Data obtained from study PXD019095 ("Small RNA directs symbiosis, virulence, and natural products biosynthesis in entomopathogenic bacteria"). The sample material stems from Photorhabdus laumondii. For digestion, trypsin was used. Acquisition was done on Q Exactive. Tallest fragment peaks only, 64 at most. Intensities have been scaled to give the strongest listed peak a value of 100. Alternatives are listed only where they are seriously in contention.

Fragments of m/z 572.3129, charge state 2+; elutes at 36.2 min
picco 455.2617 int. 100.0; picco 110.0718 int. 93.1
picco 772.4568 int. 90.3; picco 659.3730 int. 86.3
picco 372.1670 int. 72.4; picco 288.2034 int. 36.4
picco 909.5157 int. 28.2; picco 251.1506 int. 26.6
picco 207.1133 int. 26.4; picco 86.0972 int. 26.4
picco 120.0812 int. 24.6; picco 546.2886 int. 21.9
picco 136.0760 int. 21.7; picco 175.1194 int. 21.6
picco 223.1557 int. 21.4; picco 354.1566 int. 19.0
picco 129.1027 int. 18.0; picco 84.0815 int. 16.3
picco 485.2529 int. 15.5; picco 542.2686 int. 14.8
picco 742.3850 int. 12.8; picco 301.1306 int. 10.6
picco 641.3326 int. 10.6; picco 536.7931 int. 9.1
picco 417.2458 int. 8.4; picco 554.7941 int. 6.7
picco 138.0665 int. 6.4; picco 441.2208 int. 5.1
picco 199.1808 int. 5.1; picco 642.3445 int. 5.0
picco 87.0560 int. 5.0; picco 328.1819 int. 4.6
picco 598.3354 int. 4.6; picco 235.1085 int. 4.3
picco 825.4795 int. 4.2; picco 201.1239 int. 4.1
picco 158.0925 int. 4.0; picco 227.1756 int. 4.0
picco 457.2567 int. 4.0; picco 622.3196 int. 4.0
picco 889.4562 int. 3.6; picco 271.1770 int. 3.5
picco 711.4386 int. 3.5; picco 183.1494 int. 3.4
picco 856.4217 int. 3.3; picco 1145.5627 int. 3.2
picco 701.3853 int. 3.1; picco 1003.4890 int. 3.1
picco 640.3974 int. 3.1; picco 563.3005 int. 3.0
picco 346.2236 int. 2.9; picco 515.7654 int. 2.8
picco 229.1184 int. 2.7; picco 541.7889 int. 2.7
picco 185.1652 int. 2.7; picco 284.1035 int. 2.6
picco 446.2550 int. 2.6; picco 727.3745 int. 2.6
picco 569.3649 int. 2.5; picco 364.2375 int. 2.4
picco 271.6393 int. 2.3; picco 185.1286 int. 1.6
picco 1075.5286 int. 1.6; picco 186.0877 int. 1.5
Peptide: AYHLLEELR (confident)
Chemical formula: C52H82N14O15; Backbone bonds with an ion: 8 of 8; Source protein: Cytochrome ubiquinol oxidase subunit I (cydA, A0A6L9JN23); Residues: 324-332; Taxon: Photorhabdus laumondii
Peak annotations:
picco 455.2617 int. 100.0 (y7++); picco 110.0718 int. 93.1 (imm H)
picco 772.4568 int. 90.3 (y6); picco 659.3730 int. 86.3 (y5)
picco 372.1670 int. 72.4 (b3); picco 288.2034 int. 36.4 (y2)
picco 909.5157 int. 28.2 (y7); picco 251.1506 int. 26.6 (internal-HL)
picco 207.1133 int. 26.4 (a2); picco 86.0972 int. 26.4 (imm L/I)
picco 120.0812 int. 24.6 (?); picco 546.2886 int. 21.9 (y4)
picco 136.0760 int. 21.7 (imm Y); picco 175.1194 int. 21.6 (y1)
picco 223.1557 int. 21.4 (internal-HL-CO); picco 354.1566 int. 19.0 (b3-H2O)
picco 129.1027 int. 18.0 (?); picco 84.0815 int. 16.3 (?)
picco 485.2529 int. 15.5 (b4); picco 542.2686 int. 14.8 (?)
picco 742.3850 int. 12.8 (?); picco 301.1306 int. 10.6 (internal-YH)
picco 641.3326 int. 10.6 (?); picco 536.7931 int. 9.1 (y8++)
picco 417.2458 int. 8.4 (y3); picco 554.7941 int. 6.7 (?)
picco 138.0665 int. 6.4 (?); picco 441.2208 int. 5.1 (?)
picco 199.1808 int. 5.1 (internal-LL-CO); picco 642.3445 int. 5.0 (y5-NH3)
picco 87.0560 int. 5.0 (?); picco 328.1819 int. 4.6 (?)
picco 598.3354 int. 4.6 (b5); picco 235.1085 int. 4.3 (b2)
picco 825.4795 int. 4.2 (?); picco 201.1239 int. 4.1 (?)
picco 158.0925 int. 4.0 (y1-NH3); picco 227.1756 int. 4.0 (internal-LL)
picco 457.2567 int. 4.0 (a4); picco 622.3196 int. 4.0 (?)
picco 889.4562 int. 3.6 (?); picco 271.1770 int. 3.5 (y2-NH3)
picco 711.4386 int. 3.5 (?); picco 183.1494 int. 3.4 (?)
picco 856.4217 int. 3.3 (b7); picco 1145.5627 int. 3.2 (?)
picco 701.3853 int. 3.1 (?); picco 1003.4890 int. 3.1 (?)
picco 640.3974 int. 3.1 (?); picco 563.3005 int. 3.0 (?)
picco 346.2236 int. 2.9 (?); picco 515.7654 int. 2.8 (?)
picco 229.1184 int. 2.7 (?); picco 541.7889 int. 2.7 (?)
picco 185.1652 int. 2.7 (?); picco 284.1035 int. 2.6 (?)
picco 446.2550 int. 2.6 (y7-H2O++); picco 727.3745 int. 2.6 (b6)
picco 569.3649 int. 2.5 (?); picco 364.2375 int. 2.4 (internal-HLL)
picco 271.6393 int. 2.3 (?); picco 185.1286 int. 1.6 (?)
picco 1075.5286 int. 1.6 (?); picco 186.0877 int. 1.5 (?)
Probable co-eluting peptide: KVDLIAANFTVTHER (3+), giving y3 441.2208, y4 542.2686, b5 569.3649, b6 640.3974, y5 641.3326, b7 711.4386, y6 742.3850, b8 825.4795, y7 889.4562, y8 1003.4890, y10 1145.5627